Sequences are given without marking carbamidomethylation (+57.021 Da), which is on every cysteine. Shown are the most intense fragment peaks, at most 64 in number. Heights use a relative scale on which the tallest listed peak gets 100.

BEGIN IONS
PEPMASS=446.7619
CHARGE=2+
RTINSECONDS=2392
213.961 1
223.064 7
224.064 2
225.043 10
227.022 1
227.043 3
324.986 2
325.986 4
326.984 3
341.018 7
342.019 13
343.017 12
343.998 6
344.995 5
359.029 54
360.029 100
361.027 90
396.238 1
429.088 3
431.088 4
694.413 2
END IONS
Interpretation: TPSFLK[Lactyl]K [0.25]; TPSFLKK[Lactyl] [0.15]; something unlisted [0.60]
These differ only in where the modification sits.
Annotation, taking the likeliest candidate:
396.24: y6++
694.41: y5

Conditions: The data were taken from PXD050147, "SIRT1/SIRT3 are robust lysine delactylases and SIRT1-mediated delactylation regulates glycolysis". Taxonomy: Homo sapiens. The sample: strain: HepG2; material: cells; health: hepatoblastoma; genotype: SIRT1 knockout; extract: lysine lactylation peptide enrichment (pan anti-Kla). Digested with trypsin. Which instrument and fragmentation? Q Exactive HF and HCD.